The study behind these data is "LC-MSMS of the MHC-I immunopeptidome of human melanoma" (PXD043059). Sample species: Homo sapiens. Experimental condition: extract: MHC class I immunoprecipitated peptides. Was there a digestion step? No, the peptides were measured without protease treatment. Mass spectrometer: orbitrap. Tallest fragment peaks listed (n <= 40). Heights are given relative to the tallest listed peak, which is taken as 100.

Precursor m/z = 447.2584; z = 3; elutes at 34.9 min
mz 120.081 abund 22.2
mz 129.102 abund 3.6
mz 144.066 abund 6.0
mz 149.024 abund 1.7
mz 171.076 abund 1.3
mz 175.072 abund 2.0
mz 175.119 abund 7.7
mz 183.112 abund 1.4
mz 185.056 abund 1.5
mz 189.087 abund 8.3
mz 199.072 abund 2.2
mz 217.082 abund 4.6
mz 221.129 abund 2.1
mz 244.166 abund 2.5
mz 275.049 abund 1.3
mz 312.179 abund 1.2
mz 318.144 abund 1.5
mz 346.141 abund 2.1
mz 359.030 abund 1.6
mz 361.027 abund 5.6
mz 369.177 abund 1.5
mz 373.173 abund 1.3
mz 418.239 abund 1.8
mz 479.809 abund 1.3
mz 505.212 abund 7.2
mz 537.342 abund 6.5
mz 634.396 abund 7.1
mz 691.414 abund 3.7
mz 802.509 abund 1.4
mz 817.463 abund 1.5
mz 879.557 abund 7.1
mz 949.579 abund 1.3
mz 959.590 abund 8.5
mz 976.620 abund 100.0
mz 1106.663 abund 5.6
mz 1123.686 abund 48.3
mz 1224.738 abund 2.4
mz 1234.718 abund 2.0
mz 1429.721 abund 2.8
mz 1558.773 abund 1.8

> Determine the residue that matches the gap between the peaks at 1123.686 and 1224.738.
Between the peaks lies a gap of 101.052, matching threonine (T), for which the residue mass is 101.048.

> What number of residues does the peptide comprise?
It has 11 residues.

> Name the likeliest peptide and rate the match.
DTFPARVIKHR (confident, 99%)

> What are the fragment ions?
120.081: immonium F
175.119: y1
189.087: a2
199.072: b2-H2O
217.082: b2
312.179: y2
346.141: b3-H2O
879.557: y7
959.590: y8-NH3
976.620: y8
1106.663: y9-NH3
1123.686: y9
1224.738: y10

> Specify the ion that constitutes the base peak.
The identity of the m/z 976.620 peak is y8: the last 8 residues (PARVIKHR), charge 1+.

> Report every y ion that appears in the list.
y1, y2, y7, y8, y9 and y10.

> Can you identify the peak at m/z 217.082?
m/z 217.082 corresponds to b2, i.e. the first 2 residues (DT), charge 1+.